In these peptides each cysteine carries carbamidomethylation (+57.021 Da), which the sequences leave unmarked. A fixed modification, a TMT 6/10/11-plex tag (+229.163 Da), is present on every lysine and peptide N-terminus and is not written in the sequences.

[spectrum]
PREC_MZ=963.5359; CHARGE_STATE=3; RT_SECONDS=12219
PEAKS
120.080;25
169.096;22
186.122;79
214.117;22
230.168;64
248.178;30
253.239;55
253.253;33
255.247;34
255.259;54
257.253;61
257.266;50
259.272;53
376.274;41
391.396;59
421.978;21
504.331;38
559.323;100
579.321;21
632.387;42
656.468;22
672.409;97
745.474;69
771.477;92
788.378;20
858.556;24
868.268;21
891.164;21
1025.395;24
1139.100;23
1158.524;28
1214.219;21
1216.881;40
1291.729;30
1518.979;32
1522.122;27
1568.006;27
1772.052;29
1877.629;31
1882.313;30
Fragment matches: 120.080: F immonium, 230.168: cleaved tag, 376.274: y(1), 504.331: y(2), 559.323: b(3), 632.387: y(3), 672.409: b(4), 745.474: y(4), 771.477: b(5), 858.556: y(5)
Sequence: DLTIVSNNAGVDDFGLGLLLQQK
Confidence in the match: probable, 90%
Mods: only the fixed ones; Formula: C123[13C]8H216N30[15N]2O40; Cleavages seen: 8 of 22; Protein: Succinyl-CoA:3-ketoacid-coenzyme A transferase (MGAL_10B079611, A0A8B6FUS2); Position in protein: 86-108; Protein's organism: Mytilus galloprovincialis; Observed mass: 2887.586 Da; Stretches of unproven order: D1-T3, S6-L18

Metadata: organism=Mytilus galloprovincialis. Recorded for this sample: material: oocytes; multiplexed conditions: seawater control, DMSO 1.5 M, ethylene glycol 1.5 M, each cryoprotectant with flash freezing or monitored slow freezing; fraction: 7. Protease used: trypsin. Instrument used: LTQ Orbitrap Elite.